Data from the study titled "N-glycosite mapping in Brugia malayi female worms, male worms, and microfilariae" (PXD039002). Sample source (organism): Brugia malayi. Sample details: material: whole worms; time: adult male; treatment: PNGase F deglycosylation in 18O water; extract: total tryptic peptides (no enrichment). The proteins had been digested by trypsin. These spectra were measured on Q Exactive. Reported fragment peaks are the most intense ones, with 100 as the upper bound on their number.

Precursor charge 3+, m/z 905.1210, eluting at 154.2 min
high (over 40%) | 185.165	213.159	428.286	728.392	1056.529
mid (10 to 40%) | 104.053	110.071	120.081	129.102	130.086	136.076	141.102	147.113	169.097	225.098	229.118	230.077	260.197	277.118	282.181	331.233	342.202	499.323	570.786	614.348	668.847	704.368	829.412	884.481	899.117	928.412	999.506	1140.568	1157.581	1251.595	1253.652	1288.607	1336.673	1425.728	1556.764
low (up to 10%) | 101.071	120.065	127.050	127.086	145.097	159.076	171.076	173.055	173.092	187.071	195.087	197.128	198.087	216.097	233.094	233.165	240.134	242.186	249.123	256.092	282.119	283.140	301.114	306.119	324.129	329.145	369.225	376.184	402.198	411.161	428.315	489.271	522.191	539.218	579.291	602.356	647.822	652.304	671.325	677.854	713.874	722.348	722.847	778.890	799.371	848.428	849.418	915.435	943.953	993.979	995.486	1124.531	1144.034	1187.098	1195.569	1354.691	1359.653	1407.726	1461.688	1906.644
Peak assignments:
147.113 y1
260.197 y2
331.233 y3
428.286 y4
499.323 y5
614.348 y6
728.392 y7
884.481 y9
999.506 y10
1056.529 y11
1157.581 y12
579.291 y12++
1288.607 y13
1359.653 y14
213.159 b2
342.202 b3
489.271 b4
602.356 b5
1140.568 b10
570.786 b10++
1253.652 b11
1354.691 b12
677.854 b12++
1425.728 b13
1556.764 b14
778.890 b14++
829.412 b15++
915.435 b17++
943.953 b18++
129.102 y1-H2O
130.086 y1-NH3
242.186 y2-H2O
671.325 y14-H2O++
722.348 y15-NH3++
1336.673 b12-H2O
668.847 b12-H2O++
1407.726 b13-H2O
704.368 b13-H2O++
849.418 b16-NH3++
185.165 a2
899.117 parent-H2O+++
141.102 internal AP-CO
145.097 internal TA-CO
159.076 internal TG
169.097 internal AP
173.055 internal GD
173.092 internal TA
187.071 internal GE
195.087 internal HG
198.087 internal QS-H2O
216.097 internal QS
225.098 internal SH
229.118 internal VE
230.077 internal ND
233.094 internal MT
240.134 internal APA
249.123 internal EF-CO
277.118 internal EF
282.119 internal SHG
282.181 internal PAL
301.114 internal NDA
306.119 internal HGE-H2O
324.129 internal HGE
329.145 internal VND
376.184 internal VEF
411.161 internal SHGE
101.071 immonium Q
104.053 immonium M
110.071 immonium H
120.081 immonium F
722.847 y15-NH3++ isotope
Possible sequences: {"IVEFLQSHGEITAMTGDGVNDAPALK": 0.99}
Modifications: none; Calculated monoisotopic mass: 2712.3429 Da; Precursor mass error: -0.6 ppm; Matched intensity: 86%; Organism: Brugia malayi; Measured neutral mass: 2712.341 Da; Residues whose order the peaks leave open: I1-V2, Q6-E10